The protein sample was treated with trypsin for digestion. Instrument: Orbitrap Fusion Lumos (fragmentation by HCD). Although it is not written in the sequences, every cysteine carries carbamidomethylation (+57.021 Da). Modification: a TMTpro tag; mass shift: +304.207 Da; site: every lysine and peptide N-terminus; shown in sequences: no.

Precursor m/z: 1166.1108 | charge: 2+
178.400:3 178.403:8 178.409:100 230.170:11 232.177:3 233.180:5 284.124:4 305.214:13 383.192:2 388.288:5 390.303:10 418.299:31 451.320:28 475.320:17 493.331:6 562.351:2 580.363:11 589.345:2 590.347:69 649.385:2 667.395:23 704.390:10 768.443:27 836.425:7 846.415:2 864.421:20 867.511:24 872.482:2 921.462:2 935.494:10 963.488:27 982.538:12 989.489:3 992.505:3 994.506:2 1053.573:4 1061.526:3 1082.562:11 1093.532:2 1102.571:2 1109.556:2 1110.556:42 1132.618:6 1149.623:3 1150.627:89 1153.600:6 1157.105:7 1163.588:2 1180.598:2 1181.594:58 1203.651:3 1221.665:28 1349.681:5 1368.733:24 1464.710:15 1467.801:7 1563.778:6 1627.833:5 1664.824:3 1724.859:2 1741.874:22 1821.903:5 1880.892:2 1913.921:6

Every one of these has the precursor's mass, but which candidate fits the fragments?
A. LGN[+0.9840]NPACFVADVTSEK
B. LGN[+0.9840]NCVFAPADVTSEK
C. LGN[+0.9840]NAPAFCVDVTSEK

B = LGN[+0.9840]NCVFAPADVTSEK. Matched b and y ions: 20 for A, 27 for B and 19 for C.

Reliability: almost certain
What each peak is: y1 at 451.320, y2 at 580.363, y3 at 667.395, y4 at 768.443, y5 at 867.511, y6 at 982.538, y7 at 1053.573, y8 at 1150.627, y9 at 1221.665, y10 at 1368.733, y11 at 1467.801, y12 at 1627.833, y13 at 1741.874, y15 at 1913.921, b1 at 418.299, b2 at 475.320, b3 at 590.347, b4 at 704.390, b5 at 864.421, b6 at 963.488, b7 at 1110.556, b8 at 1181.594, b10 at 1349.681, b11 at 1464.710, b12 at 1563.778, b13 at 1664.824, b15 at 1880.892, y3-18 at 649.385, y8-18 at 1132.618, y9-18 at 1203.651, y13-17 at 1724.859, b5-18 at 846.415, b7-17 at 1093.532, b8-18 at 1163.588, a1 at 390.303, a3 at 562.351, a5 at 836.425, a6 at 935.494, a7 at 1082.562, a8 at 1153.600, parent-18^2+ at 1157.105, int(PAD) at 284.124, int(PADV) at 383.192, tag ion at 305.214